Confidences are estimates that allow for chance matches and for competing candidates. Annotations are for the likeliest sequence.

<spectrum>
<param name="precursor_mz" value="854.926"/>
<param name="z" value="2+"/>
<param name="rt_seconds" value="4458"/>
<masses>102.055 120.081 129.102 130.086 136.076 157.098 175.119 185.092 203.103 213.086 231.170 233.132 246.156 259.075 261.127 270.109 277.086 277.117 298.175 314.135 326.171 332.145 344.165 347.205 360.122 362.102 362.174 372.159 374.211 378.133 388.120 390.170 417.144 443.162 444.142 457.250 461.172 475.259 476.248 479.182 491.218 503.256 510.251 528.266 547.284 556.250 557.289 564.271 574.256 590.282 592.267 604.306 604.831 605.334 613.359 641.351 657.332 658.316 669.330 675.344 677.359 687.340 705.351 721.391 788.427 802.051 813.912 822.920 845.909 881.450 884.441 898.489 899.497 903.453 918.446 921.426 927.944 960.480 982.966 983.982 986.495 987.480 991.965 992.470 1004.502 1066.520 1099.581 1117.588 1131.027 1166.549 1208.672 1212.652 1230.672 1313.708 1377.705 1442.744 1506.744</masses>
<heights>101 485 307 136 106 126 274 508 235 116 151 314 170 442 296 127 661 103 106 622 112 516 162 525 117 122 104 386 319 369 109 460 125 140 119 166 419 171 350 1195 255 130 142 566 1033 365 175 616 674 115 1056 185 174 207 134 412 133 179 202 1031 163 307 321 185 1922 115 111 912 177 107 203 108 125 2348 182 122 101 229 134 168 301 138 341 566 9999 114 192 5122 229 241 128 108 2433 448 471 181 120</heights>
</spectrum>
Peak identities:
* 175.119 = y1 +R
* 246.156 = y2 +A
* 347.205 = y3 +T
* 476.248 = y4 +E
* 547.284 = y5 +A
* 675.344 = y6 +Q
* 788.427 = y7 +L
* 903.453 = y8 +D
* 1004.502 = y9 +T
* 1117.588 = y10 +I
* 1230.672 = y11 +L
* 1377.705 = y12 +M[Oxidation]
* 1506.744 = y13 +E
* 203.103 = b2 +TT
* 332.145 = b3 +E
* 479.182 = b4 +M[Oxidation]
* 592.267 = b5 +L
* 705.351 = b6 +I
* 921.426 = b8 +TD
* 657.332 = y6-18
* 658.316 = y6-17
* 986.495 = y9-18
* 987.480 = y9-17
* 1099.581 = y10-18
* 1212.652 = y11-18
* 1313.708 = y12-64
* 1442.744 = y13-64
* 185.092 = b2-18
* 314.135 = b3-18
* 461.172 = b4-18
* 528.266 = b5-64
* 574.256 = b5-18
* 641.351 = b6-64
* 687.340 = b6-18
* 564.271 = a5
* 677.359 = a6
* 233.132 = internal M[Oxidation]L-28
* 259.075 = internal EM[Oxidation]-18
* 261.127 = internal M[Oxidation]L
* 277.086 = internal EM[Oxidation]
* 360.122 = internal TEM[Oxidation]-18
* 372.159 = internal EM[Oxidation]L-18
* 374.211 = internal M[Oxidation]LI
* 378.133 = internal TEM[Oxidation]
* 390.170 = internal EM[Oxidation]L
* 475.259 = internal M[Oxidation]LIT
* 491.218 = internal TEM[Oxidation]L
* 503.256 = internal EM[Oxidation]LI
* 102.055 = imm(E)
ID: TTEM[Oxidation]LITDLQAETAR (0.99)
Molecular formula: C70H121N19O28S
Calculated mass: 1707.8349 Da
Intensity explained: 81%
Bonds covered: 13 of 14
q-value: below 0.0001
Organism: Pisum sativum
Order taken from the database: none

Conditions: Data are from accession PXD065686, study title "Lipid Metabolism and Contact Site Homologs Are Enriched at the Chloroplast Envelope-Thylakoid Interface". Sample from Lathyrus oleraceus. Experimental condition: material: chloroplast membrane fraction; extract: sucrose gradient membrane fraction, in-gel tryptic digest. The sample was digested using trypsin. Measured on Orbitrap Eclipse.